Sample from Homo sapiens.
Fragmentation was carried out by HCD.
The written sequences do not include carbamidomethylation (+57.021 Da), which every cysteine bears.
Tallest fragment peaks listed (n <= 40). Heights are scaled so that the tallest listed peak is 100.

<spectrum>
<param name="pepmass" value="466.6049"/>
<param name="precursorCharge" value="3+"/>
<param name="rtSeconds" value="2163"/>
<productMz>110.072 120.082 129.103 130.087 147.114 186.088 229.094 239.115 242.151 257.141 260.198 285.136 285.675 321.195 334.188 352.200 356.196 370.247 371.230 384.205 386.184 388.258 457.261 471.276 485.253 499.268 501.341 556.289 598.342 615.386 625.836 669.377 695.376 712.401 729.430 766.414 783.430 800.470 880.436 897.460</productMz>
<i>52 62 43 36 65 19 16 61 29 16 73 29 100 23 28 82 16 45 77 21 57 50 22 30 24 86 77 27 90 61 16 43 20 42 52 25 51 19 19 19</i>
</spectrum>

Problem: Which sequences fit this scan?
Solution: LTHFVANNLQLK, 0.99

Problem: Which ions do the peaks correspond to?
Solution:
- immonium H, 110.072
- immonium F, 120.082
- y(1)-H2O, 129.103
- y(1)-NH3, 130.087
- y(1), 147.114
- internal-AN, 186.088
- internal-NN, 229.094
- internal-TH, 239.115
- internal-LQ, 242.151
- internal-HF-CO, 257.141
- y(2), 260.198
- internal-HF, 285.136
- b(3)-H2O, 334.188
- b(3), 352.200
- internal-NLQ, 356.196
- y(3)-H2O, 370.247
- y(3)-NH3, 371.230
- internal-HFV, 384.205
- internal-THF, 386.184
- y(3), 388.258
- a(4), 471.276
- internal-THFV, 485.253
- b(4), 499.268
- y(4), 501.341
- b(5), 598.342
- y(5), 615.386
- b(6), 669.377
- y(6)-NH3, 712.401
- y(6), 729.430
- y(7), 800.470
- b(8)-NH3, 880.436
- b(8), 897.460

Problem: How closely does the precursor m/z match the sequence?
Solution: We calculate m/z 466.6015, so the error is +7.3 ppm.